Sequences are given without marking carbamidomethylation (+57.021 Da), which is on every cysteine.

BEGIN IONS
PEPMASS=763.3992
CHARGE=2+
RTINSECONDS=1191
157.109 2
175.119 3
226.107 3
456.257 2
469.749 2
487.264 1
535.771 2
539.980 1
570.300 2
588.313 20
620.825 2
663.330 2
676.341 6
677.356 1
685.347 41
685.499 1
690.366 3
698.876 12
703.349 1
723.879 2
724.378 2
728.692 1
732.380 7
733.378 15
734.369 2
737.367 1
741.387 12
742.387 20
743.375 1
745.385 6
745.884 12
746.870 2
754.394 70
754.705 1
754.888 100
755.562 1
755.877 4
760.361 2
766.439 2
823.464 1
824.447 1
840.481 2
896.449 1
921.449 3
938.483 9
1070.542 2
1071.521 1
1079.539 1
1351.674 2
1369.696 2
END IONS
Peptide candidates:
1. EGIRGPRGDTGPTGR - 0.99
Molecular formula: C61H104N24O22 | Precursor mass error: +5.3 ppm | Share of listed intensity explained: 63% | Cleavages seen: 7 of 14 | From protein: Collagen alpha-2(I) chain (COL1A2, A0ABM5GML4) | Measured neutral mass: 1524.784 Da | Order not shown by the fragments: G2-R4, G5-R7, G11-G14
Interpreted peaks: 175.119: y1, 487.264: y5, 588.313: y6, 703.349: y7, 760.361: y8, 1070.542: y11, 535.771: y11²⁺, 698.876: y14²⁺, 456.257: b4, 766.439: b7, 823.464: b8, 938.483: b9, 469.749: b9²⁺, 1351.674: b14, 676.341: b14²⁺, 157.109: y1-H2O, 570.300: y6-H2O, 690.366: y14-NH3²⁺, 921.449: b9-NH3, 1079.539: b11-NH3, 754.394: precursor-H2O²⁺, 754.888: precursor-NH3²⁺

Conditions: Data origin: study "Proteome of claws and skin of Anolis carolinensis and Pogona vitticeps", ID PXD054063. The study covers Anolis carolinensis and Pogona vitticeps. The study tests whether genes linked to claws (hair keratin homologs and epidermal differentiation complex genes EDYM1 and EDCCs) are expressed as proteins in lizard claws. Claws or claw-bearing toes and skin of the green anole and bearded dragon were compared by shotgun proteomics. Sample details: material: back skin. Enzyme used for proteolysis: trypsin. The instrument in this experiment was Orbitrap Exploris 480; ions were fragmented by HCD.